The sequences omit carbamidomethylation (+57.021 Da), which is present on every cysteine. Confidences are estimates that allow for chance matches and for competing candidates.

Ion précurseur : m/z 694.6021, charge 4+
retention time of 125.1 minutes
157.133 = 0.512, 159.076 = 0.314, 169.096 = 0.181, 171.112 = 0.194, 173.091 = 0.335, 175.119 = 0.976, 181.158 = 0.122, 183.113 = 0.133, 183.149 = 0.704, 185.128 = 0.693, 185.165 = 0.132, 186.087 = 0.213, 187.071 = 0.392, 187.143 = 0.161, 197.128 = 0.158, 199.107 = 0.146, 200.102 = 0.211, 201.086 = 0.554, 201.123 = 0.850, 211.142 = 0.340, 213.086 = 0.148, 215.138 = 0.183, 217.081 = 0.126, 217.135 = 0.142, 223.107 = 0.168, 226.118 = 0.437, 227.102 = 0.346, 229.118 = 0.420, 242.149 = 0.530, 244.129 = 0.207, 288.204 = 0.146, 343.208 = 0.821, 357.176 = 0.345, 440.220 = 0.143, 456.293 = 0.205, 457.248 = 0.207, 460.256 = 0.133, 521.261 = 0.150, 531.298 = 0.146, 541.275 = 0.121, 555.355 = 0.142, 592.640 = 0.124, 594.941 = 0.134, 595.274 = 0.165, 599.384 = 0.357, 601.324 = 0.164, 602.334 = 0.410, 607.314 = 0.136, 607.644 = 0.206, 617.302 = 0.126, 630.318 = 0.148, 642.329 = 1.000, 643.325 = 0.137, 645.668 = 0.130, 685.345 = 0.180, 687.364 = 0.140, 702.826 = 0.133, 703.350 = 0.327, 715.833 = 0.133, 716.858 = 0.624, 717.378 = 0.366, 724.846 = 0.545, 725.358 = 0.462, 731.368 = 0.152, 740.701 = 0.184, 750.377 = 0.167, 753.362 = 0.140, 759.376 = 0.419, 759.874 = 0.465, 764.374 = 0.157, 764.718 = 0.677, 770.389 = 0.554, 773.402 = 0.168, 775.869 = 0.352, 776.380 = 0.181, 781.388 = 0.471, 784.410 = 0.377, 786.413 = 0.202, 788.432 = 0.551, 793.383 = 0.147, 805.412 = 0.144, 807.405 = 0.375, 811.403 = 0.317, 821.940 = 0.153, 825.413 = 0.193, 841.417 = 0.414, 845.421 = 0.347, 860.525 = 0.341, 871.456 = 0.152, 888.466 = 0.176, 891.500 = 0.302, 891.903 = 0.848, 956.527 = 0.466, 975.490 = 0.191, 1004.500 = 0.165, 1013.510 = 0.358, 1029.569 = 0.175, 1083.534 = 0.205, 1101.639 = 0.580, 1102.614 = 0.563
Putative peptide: none found

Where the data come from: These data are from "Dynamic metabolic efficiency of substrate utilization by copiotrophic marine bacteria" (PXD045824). Species in the dataset: Alteromonas macleodii and Ruegeria pomeroyi DSS-3. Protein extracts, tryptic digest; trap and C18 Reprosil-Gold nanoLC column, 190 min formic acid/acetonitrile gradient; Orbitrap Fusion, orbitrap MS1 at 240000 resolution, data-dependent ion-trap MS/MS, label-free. Conditions of this sample: strain: DSS-3; material: cells; medium: acetate. Proteins were digested with trypsin. Measured on Orbitrap Fusion.